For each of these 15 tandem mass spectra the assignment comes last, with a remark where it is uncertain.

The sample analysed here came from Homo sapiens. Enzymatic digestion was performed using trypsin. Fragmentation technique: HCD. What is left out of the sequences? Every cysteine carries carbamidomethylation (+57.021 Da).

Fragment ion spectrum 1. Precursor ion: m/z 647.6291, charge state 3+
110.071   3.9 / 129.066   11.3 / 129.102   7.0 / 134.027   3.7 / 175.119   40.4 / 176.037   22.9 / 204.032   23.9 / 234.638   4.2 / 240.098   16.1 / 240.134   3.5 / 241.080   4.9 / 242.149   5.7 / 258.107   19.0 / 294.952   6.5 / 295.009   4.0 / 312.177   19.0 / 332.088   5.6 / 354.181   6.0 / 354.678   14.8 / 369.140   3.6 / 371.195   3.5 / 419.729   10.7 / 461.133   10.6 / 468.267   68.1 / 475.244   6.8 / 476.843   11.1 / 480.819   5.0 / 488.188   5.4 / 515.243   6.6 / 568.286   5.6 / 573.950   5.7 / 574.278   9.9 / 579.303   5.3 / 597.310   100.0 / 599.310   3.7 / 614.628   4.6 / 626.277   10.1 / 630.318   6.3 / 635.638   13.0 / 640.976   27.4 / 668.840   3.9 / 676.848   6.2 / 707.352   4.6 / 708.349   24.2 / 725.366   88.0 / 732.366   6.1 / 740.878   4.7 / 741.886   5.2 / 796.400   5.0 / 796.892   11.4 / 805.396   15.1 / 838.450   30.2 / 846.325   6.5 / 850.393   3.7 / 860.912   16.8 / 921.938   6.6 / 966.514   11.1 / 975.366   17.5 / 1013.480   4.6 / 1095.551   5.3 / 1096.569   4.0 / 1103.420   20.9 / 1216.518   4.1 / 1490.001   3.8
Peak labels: 597.310 y(5); 725.366 y(6); 468.267 y(4); 175.119 y(1); 838.450 y(7); 708.349 y(6)-NH3; 312.177 y(2); 258.107 int. QE; 860.912 y(14)-NH3++; 240.098 int. QE-H2O; 805.396 y(13)++; 354.678 y(6)-NH3++; 796.892 y(13)-NH3++; 966.514 y(8); 419.729 y(7)++; 475.244 y(8)-NH3++; 515.243 int. EQKE; 676.848 y(11)++; 732.366 y(12)-NH3++; 354.181 y(6)-H2O++; 242.149 int. QL; 488.188 b(7)++; 1095.551 y(9); 579.303 y(5)-H2O; 796.400 y(13)-H2O++; 740.878 y(12)++; 707.352 y(6)-H2O; 234.638 y(4)++; 1216.518 b(9); 110.071 Imm-H
Best match: [+43.0058]-CQEQKEEQLQEGVHR [90%]

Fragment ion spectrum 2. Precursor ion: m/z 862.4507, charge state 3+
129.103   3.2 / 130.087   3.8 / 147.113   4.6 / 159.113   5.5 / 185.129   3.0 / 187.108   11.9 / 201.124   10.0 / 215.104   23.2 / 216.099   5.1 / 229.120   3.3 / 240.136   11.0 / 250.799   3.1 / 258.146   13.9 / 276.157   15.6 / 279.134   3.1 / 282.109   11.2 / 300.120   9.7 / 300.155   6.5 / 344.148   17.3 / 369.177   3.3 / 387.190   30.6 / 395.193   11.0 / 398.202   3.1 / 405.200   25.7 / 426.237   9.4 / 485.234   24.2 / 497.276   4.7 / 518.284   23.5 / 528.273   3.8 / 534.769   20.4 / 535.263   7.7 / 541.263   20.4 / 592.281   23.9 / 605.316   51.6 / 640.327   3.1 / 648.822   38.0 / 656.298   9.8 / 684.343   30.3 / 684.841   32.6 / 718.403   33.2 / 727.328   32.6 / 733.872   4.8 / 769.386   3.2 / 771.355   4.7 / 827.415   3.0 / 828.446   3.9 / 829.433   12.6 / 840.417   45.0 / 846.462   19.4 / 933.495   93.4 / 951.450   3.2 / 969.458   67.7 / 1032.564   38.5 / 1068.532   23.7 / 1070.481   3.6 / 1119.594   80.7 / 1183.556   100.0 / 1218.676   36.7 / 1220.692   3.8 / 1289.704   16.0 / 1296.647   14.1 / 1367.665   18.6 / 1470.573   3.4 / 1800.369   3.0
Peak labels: 1183.556 b(11); 933.495 y(8); 1119.594 y(10); 969.458 b(9); 605.316 y(5); 840.417 b(8); 1032.564 y(9); 1218.676 y(11); 718.403 y(6); 727.328 b(7); 387.190 y(3)-H2O; 405.200 y(3); 1068.532 b(10); 518.284 y(4); 215.104 int. VD; 541.263 b(5); 846.462 y(7); 1367.665 b(13); 344.148 int. EVD; 1289.704 y(12); 276.157 y(2); 1296.647 b(12); 258.146 y(2)-H2O; 829.433 y(7)-NH3; 187.108 int. VS; 282.109 b(3)-H2O; 395.193 b(4)-H2O; 201.124 int. SL; 656.298 b(6); 300.120 b(3); 426.237 int. PSLQ; 300.155 int. DAL; 159.113 int. VS-CO; 216.099 int. SQ; 147.113 y(1); 828.446 y(7)-H2O; 130.087 y(1)-NH3; 229.120 int. EV; 129.103 y(1)-H2O; 951.450 b(9)-H2O; 185.129 int. AL
Best match: DPSLQDALEVDLAVSVSQISIEEK [80%]; PDSLQDALEVDLAVSVSQISIEEK [15%]
These differ by one swap of neighbours.

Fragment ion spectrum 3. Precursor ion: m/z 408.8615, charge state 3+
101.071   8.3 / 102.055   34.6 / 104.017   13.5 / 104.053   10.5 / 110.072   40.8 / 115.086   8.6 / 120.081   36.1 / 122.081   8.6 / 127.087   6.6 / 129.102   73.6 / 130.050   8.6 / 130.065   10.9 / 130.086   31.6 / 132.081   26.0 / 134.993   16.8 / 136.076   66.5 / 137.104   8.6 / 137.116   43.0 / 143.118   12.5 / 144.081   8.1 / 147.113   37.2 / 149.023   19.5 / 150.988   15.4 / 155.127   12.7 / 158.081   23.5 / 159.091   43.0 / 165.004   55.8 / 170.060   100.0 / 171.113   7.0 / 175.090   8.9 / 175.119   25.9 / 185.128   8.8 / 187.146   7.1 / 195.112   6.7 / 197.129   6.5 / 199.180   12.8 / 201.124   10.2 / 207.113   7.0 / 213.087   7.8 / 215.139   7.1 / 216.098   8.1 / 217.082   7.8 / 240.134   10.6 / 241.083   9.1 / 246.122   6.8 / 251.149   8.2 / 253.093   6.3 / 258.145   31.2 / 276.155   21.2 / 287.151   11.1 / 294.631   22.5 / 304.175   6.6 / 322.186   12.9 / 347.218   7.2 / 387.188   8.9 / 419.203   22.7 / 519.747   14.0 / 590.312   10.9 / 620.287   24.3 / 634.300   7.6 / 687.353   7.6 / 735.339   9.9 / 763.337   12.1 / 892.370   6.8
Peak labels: 129.102 y(1)-H2O; 159.091 Imm-W; 147.113 y(1); 120.081 Imm-F; 102.055 Imm-E; 130.086 y(1)-NH3; 258.145 y(2)-H2O; 620.287 y(5); 419.203 int. FRN[+0.9840]; 294.631 b(4)-NH3++; 276.155 y(2); 519.747 y(8)++; 387.188 y(3)-H2O; 101.071 Imm-Q
Best match: WFRN[+0.9840]SQEEK [85%]; WFRNSQ[+0.9840]EEK [10%]
These differ only in where the modification sits.

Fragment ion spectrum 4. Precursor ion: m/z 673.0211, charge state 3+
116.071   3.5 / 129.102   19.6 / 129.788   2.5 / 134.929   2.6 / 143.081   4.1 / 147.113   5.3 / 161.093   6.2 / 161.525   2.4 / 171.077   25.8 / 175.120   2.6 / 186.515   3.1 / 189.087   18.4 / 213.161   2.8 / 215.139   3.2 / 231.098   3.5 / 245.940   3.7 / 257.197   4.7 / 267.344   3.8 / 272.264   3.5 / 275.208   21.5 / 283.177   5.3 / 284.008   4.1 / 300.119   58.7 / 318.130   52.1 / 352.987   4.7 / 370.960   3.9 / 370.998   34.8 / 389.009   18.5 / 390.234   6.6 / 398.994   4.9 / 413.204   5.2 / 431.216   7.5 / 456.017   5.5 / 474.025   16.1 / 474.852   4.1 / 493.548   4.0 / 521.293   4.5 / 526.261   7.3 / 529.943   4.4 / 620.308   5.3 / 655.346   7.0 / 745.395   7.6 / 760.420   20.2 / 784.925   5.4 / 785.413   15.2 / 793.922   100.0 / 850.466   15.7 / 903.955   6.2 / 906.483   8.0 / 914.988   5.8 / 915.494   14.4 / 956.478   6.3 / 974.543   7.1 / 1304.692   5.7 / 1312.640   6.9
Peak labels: 793.922 y(14)++; 300.119 b(3)-H2O; 318.130 b(3); 171.077 b(2)-H2O; 275.208 y(2); 760.420 y(6); 129.102 y(1)-H2O; 189.087 b(2); 850.466 y(15)++; 785.413 y(14)-NH3++; 906.483 y(16)-NH3++; 745.395 y(13)++; 431.216 b(4); 526.261 int. PGKNE; 974.543 y(8); 390.234 y(3); 956.478 b(9); 161.093 a(2); 914.988 y(16)++; 784.925 y(14)-H2O++; 620.308 b(12)-H2O++; 147.113 y(1); 283.177 int. PGK; 413.204 b(4)-H2O; 257.197 y(2)-H2O; 231.098 int. TE; 215.139 int. TI
Best match: STELPGKNESTIEQIDKK [99%]

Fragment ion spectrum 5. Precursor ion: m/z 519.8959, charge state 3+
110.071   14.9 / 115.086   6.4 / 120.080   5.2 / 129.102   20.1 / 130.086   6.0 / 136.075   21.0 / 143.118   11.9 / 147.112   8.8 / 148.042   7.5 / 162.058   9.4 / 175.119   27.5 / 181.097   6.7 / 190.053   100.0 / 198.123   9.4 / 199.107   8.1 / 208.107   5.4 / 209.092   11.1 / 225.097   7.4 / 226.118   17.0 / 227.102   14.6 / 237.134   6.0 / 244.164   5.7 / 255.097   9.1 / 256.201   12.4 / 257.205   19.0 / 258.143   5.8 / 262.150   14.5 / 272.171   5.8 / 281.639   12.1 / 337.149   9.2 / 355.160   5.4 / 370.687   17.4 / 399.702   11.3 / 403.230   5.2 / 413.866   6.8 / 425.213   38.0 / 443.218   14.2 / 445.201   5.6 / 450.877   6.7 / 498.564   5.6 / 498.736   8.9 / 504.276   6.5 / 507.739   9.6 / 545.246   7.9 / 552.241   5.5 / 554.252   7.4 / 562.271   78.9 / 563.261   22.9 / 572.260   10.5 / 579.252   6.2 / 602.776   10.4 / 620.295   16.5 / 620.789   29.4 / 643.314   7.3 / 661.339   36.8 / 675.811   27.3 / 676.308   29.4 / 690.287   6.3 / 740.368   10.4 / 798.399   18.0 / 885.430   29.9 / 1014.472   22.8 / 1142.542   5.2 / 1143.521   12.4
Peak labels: 562.271 y(4); 425.213 y(3); 661.339 y(5); 885.430 y(7); 676.308 y(11)-NH3++ 13C; 175.119 y(1); 675.811 y(11)-NH3++; 563.261 y(9)-NH3++; 1014.472 y(8); 136.075 Imm-Y; 798.399 y(6); 226.118 int. QP; 620.295 y(10)++; 110.071 Imm-H; 262.150 y(2); 443.218 y(7)++; 281.639 y(4)++; 399.702 y(6)++; 507.739 y(8)++; 198.123 int. QP-CO; 337.149 int. PQE-H2O; 498.736 y(8)-H2O++; 545.246 y(4)-NH3; 225.097 int. SH; 413.866 y(10)+++; 579.252 int. PQESH; 237.134 int. HV; 498.564 p-CH4SO+++; 355.160 int. PQE
Best match: [+43.0058]-M[+15.9949]QPQESHVHYSR [90%]

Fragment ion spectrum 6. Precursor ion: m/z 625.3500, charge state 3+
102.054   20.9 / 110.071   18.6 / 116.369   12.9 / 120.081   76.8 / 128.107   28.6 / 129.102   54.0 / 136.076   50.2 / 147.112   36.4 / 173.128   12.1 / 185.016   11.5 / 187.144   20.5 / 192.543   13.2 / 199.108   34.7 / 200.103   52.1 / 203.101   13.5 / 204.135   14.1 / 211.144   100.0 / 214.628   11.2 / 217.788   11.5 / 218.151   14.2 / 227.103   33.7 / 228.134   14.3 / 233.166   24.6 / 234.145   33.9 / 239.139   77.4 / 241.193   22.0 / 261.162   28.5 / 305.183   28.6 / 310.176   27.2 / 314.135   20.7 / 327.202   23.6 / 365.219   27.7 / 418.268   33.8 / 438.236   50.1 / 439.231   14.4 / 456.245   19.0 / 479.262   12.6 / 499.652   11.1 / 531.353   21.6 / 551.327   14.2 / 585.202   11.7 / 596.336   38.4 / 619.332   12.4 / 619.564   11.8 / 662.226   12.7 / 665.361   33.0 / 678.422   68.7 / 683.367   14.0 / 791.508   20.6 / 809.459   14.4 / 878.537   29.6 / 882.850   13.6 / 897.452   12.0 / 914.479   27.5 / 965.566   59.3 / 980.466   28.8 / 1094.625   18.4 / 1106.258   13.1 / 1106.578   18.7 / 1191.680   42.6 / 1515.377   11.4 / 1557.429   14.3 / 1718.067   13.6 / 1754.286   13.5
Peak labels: 239.139 b(2)-H2O; 120.081 Imm-F; 678.422 y(6); 965.566 y(9); 129.102 y(1)-H2O; 200.103 int. AQ; 438.236 b(4)-H2O; 1191.680 y(11); 596.336 y(11)++; 147.112 y(1); 199.108 int. PE-CO; 234.145 y(2); 418.268 y(4); 227.103 int. PE; 665.361 b(6)-H2O; 878.537 y(8); 305.183 y(3); 261.162 int. LF; 310.176 b(3)-H2O; 233.166 int. LF-CO; 531.353 y(5); 102.054 Imm-E; 314.135 int. PES; 791.508 y(7); 456.245 b(4); 1094.625 y(10); 809.459 y(15)++; 228.134 int. LN; 551.327 b(5)-H2O; 683.367 b(6); 619.332 p-H2O+++
Best match: [+42.0106]-TLAQLNPESSLFIIASK [99%]

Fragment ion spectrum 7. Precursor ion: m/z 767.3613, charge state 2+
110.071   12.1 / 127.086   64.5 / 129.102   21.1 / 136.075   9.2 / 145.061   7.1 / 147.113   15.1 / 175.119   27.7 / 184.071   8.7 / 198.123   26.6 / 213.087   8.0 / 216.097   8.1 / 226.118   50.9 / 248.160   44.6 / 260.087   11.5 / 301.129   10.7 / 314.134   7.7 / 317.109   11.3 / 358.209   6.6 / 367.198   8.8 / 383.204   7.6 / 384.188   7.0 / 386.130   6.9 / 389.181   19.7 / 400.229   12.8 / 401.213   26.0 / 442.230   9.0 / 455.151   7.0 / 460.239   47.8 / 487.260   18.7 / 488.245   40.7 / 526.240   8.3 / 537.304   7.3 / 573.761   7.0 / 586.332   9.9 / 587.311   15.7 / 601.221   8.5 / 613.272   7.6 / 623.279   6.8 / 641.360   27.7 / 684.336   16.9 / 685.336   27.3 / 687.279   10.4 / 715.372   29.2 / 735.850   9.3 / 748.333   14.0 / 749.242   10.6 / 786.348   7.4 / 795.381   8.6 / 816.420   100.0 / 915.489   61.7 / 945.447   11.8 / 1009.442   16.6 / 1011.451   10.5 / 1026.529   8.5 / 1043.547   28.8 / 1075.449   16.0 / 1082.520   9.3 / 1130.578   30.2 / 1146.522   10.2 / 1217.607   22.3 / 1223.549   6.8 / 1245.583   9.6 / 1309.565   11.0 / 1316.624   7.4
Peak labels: 816.420 y(7); 915.489 y(8); 488.245 y(4); 1130.578 y(10); 715.372 y(6); 1043.547 y(9); 175.119 y(1); 401.213 y(3); 1217.607 y(11); 587.311 y(5); 260.087 int. SGD; 317.109 b(4); 184.071 b(3)-H2O; 601.221 b(7)-H2O; 1026.529 y(9)-NH3; 314.134 int. SPQ[+0.9840]; 383.204 y(3)-H2O; 145.061 b(2); 384.188 y(3)-NH3; 386.130 b(5)-H2O
Best match: GSGDSSQVTQVSPQ[+0.9840]R [85%]; GSGDSSQVTQ[+0.9840]VSPQR [15%]
These differ only in where the modification sits.

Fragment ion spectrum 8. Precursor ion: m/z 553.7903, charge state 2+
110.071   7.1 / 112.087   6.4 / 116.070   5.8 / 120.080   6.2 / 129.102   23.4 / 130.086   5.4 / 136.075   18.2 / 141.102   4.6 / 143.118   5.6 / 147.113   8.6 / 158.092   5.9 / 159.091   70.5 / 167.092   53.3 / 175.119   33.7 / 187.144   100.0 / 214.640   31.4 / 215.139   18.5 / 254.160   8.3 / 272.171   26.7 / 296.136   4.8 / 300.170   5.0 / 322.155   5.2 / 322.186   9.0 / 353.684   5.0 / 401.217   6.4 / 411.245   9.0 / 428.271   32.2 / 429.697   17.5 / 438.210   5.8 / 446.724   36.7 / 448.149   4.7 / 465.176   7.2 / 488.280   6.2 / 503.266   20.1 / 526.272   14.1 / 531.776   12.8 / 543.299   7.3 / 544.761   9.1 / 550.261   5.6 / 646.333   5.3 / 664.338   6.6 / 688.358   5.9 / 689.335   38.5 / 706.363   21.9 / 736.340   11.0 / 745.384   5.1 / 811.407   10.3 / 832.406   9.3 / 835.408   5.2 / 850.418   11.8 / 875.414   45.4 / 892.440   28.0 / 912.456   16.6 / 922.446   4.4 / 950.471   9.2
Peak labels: 187.144 a(2); 159.091 Imm-W; 875.414 y(6)-NH3; 689.335 y(5)-NH3; 446.724 y(6)++; 175.119 y(1); 428.271 y(3); 892.440 y(6); 272.171 y(2); 706.363 y(5); 503.266 y(7)++; 215.139 b(2); 136.075 Imm-Y; 526.272 y(4)-NH3; 411.245 y(3)-NH3; 254.160 y(2)-H2O; 543.299 y(4); 465.176 int. WYD; 401.217 b(3); 112.087 Imm-R-NH3; 158.092 y(1)-NH3; 438.210 y(6)-NH3++; 835.408 b(6); 353.684 y(5)++; 300.170 int. LW
Best match: TLWYDRPR [99%]

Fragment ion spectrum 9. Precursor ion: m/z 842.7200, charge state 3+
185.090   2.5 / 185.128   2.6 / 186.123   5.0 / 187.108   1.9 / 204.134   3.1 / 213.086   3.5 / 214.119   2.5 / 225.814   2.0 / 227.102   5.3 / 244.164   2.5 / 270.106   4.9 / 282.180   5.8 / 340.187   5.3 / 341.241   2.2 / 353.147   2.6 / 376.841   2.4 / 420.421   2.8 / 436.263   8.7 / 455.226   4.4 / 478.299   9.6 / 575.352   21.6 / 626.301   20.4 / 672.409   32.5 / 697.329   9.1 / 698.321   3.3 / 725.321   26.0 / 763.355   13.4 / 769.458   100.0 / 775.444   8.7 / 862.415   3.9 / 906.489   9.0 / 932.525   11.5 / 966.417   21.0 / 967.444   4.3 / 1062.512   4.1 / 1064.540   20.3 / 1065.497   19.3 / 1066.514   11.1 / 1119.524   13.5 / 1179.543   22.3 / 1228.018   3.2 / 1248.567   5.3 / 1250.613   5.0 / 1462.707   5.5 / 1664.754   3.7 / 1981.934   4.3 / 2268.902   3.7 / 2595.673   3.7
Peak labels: 725.321 b(6); 1179.543 b(11); 966.417 b(9); 626.301 y(6); 1065.497 b(10); 1119.524 y(11); 763.355 y(7); 697.329 a(6); 1248.567 y(12); 186.123 y(2)-H2O; 455.226 int. PSGVN; 1062.512 y(10); 862.415 y(8); 1664.754 b(16); 204.134 y(2); 187.108 y(2)-NH3
Best match: [-17.0265]-QDENRVPSGVNVEGAEVHGFSMGK [90%]

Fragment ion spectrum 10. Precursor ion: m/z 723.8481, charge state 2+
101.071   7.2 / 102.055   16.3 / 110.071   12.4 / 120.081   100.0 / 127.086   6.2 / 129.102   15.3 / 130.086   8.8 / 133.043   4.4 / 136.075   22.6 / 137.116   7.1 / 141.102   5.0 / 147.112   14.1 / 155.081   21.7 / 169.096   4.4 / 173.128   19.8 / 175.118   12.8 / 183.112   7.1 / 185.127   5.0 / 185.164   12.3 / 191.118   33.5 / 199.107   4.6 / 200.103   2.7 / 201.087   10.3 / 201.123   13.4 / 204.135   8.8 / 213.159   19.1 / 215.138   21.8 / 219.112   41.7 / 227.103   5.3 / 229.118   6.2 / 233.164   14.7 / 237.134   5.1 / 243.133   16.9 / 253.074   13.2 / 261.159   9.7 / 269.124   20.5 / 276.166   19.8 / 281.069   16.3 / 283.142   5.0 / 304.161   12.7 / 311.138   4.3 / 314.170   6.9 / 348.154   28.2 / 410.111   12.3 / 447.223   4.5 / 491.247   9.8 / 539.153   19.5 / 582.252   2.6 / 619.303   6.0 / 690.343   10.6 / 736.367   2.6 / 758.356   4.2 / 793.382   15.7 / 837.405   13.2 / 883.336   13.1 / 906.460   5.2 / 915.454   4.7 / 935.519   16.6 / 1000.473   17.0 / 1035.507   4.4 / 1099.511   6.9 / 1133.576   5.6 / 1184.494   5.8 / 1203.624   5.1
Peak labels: 120.081 Imm-F; 219.112 b(2); 191.118 a(2); 348.154 b(3); 136.075 Imm-Y; 1000.473 y(8); 102.055 Imm-E; 129.102 y(1)-H2O; 147.112 y(1); 837.405 y(7); 690.343 y(6); 491.247 y(4); 130.086 y(1)-NH3; 101.071 Imm-Q; 619.303 y(5); 447.223 b(4)
Best match: FAEVYFAQSQQ[+0.9840]K [65%]; FAEVYFAQSQ[+0.9840]QK [30%]
These differ only in where the modification sits.

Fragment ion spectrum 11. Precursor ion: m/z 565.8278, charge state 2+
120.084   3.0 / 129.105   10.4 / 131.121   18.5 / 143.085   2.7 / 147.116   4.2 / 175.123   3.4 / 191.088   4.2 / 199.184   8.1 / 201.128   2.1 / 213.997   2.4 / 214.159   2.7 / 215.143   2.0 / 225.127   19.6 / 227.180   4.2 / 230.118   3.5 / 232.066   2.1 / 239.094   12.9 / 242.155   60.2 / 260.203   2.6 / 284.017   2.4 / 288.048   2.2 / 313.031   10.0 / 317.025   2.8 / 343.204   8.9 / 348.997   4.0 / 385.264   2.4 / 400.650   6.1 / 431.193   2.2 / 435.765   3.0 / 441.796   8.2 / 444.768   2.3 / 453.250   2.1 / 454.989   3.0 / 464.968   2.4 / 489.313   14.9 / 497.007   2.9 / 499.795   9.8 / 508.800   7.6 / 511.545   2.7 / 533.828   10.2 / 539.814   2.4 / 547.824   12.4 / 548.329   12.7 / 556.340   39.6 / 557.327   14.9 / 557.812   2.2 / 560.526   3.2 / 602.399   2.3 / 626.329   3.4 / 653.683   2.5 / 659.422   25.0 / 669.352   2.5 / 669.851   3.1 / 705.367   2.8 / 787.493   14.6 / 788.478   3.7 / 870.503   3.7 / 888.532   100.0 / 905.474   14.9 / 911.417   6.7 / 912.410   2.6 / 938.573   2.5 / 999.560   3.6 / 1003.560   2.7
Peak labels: 888.532 y(9); 242.155 b(2); 556.340 p-H2O++; 659.422 y(7); 225.127 b(2)-NH3; 489.313 y(5); 129.105 y(1)-H2O; 499.795 y(10)-H2O++; 343.204 b(3); 508.800 y(10)++; 147.116 y(1); 999.560 y(10)-NH3; 230.118 int. QT; 435.765 y(9)-H2O++; 214.159 a(2); 260.203 y(2); 602.399 y(6); 444.768 y(9)++; 453.250 b(4)-H2O
Best match: LQTQGLGTALK at M+1 [90%]

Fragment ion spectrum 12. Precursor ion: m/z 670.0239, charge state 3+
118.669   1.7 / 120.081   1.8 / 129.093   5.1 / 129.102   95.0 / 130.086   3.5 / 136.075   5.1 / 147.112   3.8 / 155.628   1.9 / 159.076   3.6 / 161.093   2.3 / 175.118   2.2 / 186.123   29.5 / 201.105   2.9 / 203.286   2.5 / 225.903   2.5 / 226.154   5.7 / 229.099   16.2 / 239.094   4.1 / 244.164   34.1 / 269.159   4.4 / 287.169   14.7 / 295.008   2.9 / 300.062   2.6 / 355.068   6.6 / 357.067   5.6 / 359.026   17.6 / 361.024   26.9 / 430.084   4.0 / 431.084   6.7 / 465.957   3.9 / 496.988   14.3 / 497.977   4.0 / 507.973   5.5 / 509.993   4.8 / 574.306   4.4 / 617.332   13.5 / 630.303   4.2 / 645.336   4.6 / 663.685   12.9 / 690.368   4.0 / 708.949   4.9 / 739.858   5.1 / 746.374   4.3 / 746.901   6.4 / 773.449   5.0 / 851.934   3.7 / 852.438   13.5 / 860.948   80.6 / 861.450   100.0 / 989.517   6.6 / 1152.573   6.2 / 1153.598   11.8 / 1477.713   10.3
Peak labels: 861.450 y(15)++ 13C; 129.102 y(1)-H2O; 860.948 y(15)++; 244.164 y(2); 287.169 b(3); 852.438 y(15)-NH3++; 663.685 p-H2O+++; 1477.713 b(13); 989.517 y(9); 746.901 y(13)++; 1152.573 y(10); 226.154 y(2)-H2O; 136.075 Imm-Y; 773.449 y(7); 269.159 b(3)-H2O; 690.368 y(12)++; 147.112 y(1); 851.934 y(15)-H2O++; 159.076 b(2); 130.086 y(1)-NH3
Best match: TGKPMINLYTDKDTGKPK at M+1 [90%]

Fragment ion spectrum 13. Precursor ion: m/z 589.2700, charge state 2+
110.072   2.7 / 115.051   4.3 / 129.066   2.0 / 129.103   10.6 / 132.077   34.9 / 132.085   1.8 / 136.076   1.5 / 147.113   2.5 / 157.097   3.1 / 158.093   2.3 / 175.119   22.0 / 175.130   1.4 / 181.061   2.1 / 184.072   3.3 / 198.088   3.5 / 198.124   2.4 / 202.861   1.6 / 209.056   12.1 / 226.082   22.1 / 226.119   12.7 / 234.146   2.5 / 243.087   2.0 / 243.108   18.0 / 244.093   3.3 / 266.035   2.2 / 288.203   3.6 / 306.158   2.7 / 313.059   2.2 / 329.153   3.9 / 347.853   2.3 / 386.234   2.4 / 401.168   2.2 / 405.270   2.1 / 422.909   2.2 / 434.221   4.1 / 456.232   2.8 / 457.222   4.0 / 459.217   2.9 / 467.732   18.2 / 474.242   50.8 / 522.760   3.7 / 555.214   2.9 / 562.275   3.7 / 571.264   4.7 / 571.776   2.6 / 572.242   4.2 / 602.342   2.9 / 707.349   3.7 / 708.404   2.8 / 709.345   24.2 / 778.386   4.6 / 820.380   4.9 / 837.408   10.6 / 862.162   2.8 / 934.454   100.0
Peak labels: 934.454 y(7); 709.345 y(5); 226.082 b(2)-NH3; 175.119 y(1); 467.732 y(7)++; 243.108 b(2); 226.119 int. QP; 837.408 y(6); 820.380 y(6)-NH3; 434.221 y(3); 562.275 y(4); 459.217 y(7)-NH3++; 306.158 y(2); 198.124 int. QP-CO; 158.093 y(1)-NH3
Best match: NQPQFQQMR at M+1 [70%]; NQ[+0.9840]PQFQQMR [15%]; N[+0.9840]QPQFQQMR [5%]

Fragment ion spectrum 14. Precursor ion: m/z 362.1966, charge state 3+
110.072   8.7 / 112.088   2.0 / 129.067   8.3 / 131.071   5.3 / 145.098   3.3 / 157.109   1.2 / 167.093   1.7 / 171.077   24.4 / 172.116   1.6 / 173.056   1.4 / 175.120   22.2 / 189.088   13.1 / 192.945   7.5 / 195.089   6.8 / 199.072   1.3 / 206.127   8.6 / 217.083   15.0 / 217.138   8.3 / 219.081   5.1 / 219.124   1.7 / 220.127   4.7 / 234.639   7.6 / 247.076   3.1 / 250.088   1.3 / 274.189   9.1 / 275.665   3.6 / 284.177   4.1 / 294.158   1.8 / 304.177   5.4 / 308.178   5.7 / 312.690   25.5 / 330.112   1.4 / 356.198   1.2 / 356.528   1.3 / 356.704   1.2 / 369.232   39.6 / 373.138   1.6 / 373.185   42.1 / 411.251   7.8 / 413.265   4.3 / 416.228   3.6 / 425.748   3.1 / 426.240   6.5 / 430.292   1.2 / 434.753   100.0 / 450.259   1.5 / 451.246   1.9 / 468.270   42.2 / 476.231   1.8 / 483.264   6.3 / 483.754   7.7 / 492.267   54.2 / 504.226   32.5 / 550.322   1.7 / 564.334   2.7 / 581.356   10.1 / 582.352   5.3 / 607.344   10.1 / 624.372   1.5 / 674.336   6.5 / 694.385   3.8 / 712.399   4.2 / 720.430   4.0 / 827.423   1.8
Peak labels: 434.753 y(7)++; 492.267 y(8)++; 369.232 y(6)++; 312.690 y(5)++; 175.120 y(1); 217.083 b(2); 189.088 a(2); 607.344 y(5)-NH3; 110.072 Imm-H; 483.754 y(8)-NH3++; 195.089 int. GH; 426.240 y(7)-NH3++; 483.264 y(8)-H2O++; 304.177 y(5)-NH3++; 219.081 int. DM-CO; 413.265 y(3)-NH3; 284.177 y(4)++; 720.430 y(6)-NH3; 275.665 y(4)-NH3++; 247.076 int. DM; 112.088 Imm-R-NH3; 294.158 int. GHV; 550.322 y(4)-NH3; 167.093 int. GH-CO; 624.372 y(5); 450.259 int. GHVR; 330.112 b(3)-H2O; 199.072 b(2)-H2O; 430.292 y(3); 157.109 y(1)-H2O
Best match: TDMLGHVRR [60%]; RTDMLGHVR [40%]
Another sequence also explains some of the peaks.

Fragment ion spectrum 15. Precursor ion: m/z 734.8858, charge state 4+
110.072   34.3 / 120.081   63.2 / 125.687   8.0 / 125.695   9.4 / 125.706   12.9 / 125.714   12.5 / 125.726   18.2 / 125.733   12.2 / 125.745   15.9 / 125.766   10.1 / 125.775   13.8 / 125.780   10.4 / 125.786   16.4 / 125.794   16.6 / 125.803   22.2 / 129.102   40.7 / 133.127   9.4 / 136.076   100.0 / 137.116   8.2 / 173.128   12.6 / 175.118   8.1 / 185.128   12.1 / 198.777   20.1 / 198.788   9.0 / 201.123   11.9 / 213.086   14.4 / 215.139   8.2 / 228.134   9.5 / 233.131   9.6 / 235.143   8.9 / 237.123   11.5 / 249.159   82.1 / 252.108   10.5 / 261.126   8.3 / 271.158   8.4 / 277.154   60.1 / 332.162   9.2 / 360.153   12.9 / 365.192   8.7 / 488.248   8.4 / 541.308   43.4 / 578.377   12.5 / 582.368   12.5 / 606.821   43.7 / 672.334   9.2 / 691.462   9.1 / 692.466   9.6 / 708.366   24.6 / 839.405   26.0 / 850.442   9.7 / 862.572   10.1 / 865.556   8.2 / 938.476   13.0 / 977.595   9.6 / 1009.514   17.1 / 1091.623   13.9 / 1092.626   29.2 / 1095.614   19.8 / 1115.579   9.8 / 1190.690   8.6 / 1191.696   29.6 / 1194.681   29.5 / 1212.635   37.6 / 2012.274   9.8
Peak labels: 136.076 Imm-Y; 120.081 Imm-F; 606.821 y(11)++; 541.308 y(5); 1212.635 y(11); 110.072 Imm-H; 839.405 b(7); 708.366 b(6); 1009.514 b(9); 938.476 b(8); 360.153 int. PDF; 252.108 b(2); 1115.579 y(10); 850.442 y(15)++; 672.334 int. PPADYK; 365.192 b(3); 488.248 int. PDFK; 271.158 y(5)++; 175.118 y(1)
Best match: HNLITEMVALNPDFKPPADYKPPATR at M+1 [90%]